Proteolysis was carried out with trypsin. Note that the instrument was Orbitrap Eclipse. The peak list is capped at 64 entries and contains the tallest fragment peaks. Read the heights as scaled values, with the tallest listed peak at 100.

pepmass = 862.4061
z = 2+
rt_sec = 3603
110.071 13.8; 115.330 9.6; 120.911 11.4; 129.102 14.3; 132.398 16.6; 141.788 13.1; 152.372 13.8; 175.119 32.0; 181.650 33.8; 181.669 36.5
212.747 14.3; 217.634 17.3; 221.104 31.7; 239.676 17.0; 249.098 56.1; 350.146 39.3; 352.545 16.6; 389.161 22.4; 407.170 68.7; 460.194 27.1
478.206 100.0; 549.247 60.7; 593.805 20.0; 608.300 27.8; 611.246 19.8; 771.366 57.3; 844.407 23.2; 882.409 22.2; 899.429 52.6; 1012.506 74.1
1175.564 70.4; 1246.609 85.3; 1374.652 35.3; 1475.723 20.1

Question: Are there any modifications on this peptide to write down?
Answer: Yes, list cyclisation to pyroglutamate on the N-terminus.

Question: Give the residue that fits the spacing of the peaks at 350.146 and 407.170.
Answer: Delta = 57.024; match: glycine (G) (residue mass 57.021).

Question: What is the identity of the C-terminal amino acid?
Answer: Arginine, i.e. R.

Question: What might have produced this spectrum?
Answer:
1. (pyro)-QHTGAAYLQYTSGSTR | 99%

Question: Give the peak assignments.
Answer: 110.071 = immonium H, 175.119 = y(1), 221.104 = a(2), 249.098 = b(2), 350.146 = b(3), 389.161 = b(4)-H2O, 407.170 = b(4), 460.194 = b(5)-H2O, 478.206 = b(5), 549.247 = b(6), 608.300 = y(6), 771.366 = y(7), 882.409 = y(8)-NH3, 899.429 = y(8), 1012.506 = y(9), 1175.564 = y(10), 1246.609 = y(11), 1374.652 = y(13), 1475.723 = y(14)

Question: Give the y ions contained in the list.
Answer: y1, y6, y7, y8, y9, y10, y11, y13 and y14.